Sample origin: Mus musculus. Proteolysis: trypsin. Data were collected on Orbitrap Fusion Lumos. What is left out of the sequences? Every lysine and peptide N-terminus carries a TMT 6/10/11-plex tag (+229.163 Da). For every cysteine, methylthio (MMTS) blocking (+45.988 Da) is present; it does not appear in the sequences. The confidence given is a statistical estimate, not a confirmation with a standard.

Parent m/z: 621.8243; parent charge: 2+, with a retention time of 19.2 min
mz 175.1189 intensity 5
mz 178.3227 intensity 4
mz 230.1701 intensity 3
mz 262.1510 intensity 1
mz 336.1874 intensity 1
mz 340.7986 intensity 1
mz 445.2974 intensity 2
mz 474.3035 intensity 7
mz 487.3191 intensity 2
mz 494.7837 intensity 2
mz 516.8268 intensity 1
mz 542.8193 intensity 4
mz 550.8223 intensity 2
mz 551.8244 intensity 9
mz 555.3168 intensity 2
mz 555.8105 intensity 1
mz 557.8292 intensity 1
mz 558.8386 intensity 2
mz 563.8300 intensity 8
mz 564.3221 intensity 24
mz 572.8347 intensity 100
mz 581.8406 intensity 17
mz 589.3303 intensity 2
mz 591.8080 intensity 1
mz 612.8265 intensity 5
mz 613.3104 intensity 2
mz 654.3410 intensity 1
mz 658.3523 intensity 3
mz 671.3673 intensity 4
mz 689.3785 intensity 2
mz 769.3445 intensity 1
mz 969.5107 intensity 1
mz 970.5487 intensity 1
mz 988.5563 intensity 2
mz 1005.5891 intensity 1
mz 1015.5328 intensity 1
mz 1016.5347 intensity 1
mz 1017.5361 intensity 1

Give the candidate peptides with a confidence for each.
TRS[Phospho]DIVSR (prob. 98%)

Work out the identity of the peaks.
mz,ion
175.1189,y1
262.1510,y2
474.3035,y4
589.3303,y5
487.3191,b2
769.3445,b4
658.3523,y6-H3PO4
671.3673,b4-H3PO4
336.1874,b4-H3PO4(2+)
970.5487,b7-H3PO4
572.8347,parent-H3PO4(2+)
613.3104,parent-NH3(2+)
230.1701,intact tag

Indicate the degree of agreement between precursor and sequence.
Computed m/z 621.8239, giving +0.7 ppm error.